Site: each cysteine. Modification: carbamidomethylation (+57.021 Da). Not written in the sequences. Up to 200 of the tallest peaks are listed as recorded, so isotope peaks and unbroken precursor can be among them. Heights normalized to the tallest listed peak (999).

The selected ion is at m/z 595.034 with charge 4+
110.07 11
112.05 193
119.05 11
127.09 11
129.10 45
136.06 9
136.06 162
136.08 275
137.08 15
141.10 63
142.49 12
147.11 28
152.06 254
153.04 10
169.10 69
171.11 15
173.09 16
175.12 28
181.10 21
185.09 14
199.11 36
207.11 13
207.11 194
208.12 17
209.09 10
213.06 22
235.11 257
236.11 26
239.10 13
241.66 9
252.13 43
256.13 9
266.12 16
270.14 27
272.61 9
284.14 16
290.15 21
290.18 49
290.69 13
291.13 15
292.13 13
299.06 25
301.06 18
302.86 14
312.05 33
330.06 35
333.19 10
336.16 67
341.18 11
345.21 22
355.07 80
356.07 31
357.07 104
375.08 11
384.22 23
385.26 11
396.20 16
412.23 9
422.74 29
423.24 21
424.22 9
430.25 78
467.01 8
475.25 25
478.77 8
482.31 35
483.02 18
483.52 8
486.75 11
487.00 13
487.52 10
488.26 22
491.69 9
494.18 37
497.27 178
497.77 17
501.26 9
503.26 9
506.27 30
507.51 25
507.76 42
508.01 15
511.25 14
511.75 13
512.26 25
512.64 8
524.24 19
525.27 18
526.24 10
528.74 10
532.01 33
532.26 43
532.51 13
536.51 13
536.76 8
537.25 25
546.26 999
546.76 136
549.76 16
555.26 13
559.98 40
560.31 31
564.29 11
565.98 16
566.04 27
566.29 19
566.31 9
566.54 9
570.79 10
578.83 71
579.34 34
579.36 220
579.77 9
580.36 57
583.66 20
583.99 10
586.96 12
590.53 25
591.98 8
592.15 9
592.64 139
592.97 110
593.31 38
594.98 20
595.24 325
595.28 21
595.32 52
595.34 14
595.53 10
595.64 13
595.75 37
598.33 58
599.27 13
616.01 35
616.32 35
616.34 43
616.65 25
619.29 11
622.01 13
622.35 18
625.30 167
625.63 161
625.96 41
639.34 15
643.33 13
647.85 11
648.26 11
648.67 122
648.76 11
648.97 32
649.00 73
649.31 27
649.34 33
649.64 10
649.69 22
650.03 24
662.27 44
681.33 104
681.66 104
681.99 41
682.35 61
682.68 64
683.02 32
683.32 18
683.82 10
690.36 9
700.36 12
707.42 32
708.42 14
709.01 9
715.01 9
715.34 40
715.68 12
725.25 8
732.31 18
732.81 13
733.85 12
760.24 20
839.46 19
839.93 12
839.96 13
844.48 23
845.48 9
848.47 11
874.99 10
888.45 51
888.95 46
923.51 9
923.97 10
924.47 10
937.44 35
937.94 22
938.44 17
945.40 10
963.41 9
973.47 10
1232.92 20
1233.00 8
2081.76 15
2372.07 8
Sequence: YATPAPS(ph)AKS(ph)SPSKHQPPPIR [0.55]; else YATPAPSAKS(ph)S(ph)PSKHQPPPIR [0.20]; else YATPAPS(ph)AKSS(ph)PSKHQPPPIR [0.20]
Same sequence; the site is what is uncertain.
Source protein: Dihydropyrimidinase-related protein 1 (CRMP1, Q14194)
Position in protein: 512-532
Organism: Homo sapiens
Fragment ions (top candidate):
- 110.07: imm H
- 136.08: imm Y
- 137.08: imm Y 13C
- 175.12: y1
- 207.11: a2
- 208.12: a2 13C
- 235.11: b2
- 236.11: b2 13C
- 241.66: y4^2
- 252.13: ATP-H2O internal
- 270.14: ATP internal
- 290.18: y5^2
- 290.69: y5^2 13C
- 336.16: b3
- 341.18: ATPA internal
- 385.26: y3
- 422.74: y7^2
- 423.24: y7^2 13C
- 482.31: y4
- 511.25: y18^4
- 536.51: y19^4
- 536.76: y19^4 13C
- 578.83: y10^2
- 579.34: y10^2 13C
- 579.36: y5
- 580.36: y5 13C
- 590.53: precursor-H2O^4
- 622.35: y11^2
- 625.30: y16^3
- 625.63: y16^3 13C
- 625.96: y16^3 13C2
- 648.97: y17^3
- 649.31: y17^3 13C
- 649.64: y17^3 13C2
- 681.33: y18^3
- 681.66: y18^3 13C
- 681.99: y18^3 13C2
- 707.42: y6
- 708.42: y6 13C
- 715.01: y19^3
- 839.93: y15-H3PO4^2
- 844.48: y7
- 845.48: y7 13C
- 888.45: y16-H3PO4^2
- 888.95: y16-H3PO4^2 13C
- 923.97: y17-H3PO4^2
- 924.47: y17-H3PO4^2 13C
- 937.44: y16^2
- 937.94: y16^2 13C
- 938.44: y16^2 13C2

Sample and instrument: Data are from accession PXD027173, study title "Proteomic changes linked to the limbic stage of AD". Organism(s): Homo sapiens. Cryostat sections lysed in SDS/DTT, alkylated, ethanol precipitated; lysines chemically acetylated with NAS-d3 for global/acetylome, or Fe(III)-IMAC phosphopeptide enrichment; tryptic digestion; nanoLC C18 on Q Exactive HF-X, top20 or top15 DDA. The sample: material: brain tissue, entorhinal cortex; clinical group: Alzheimer's disease (Braak stage III-IV); extract: Fe(III)-IMAC phosphopeptide enrichment. The protease here was trypsin. MS/MS fragmentation: HCD.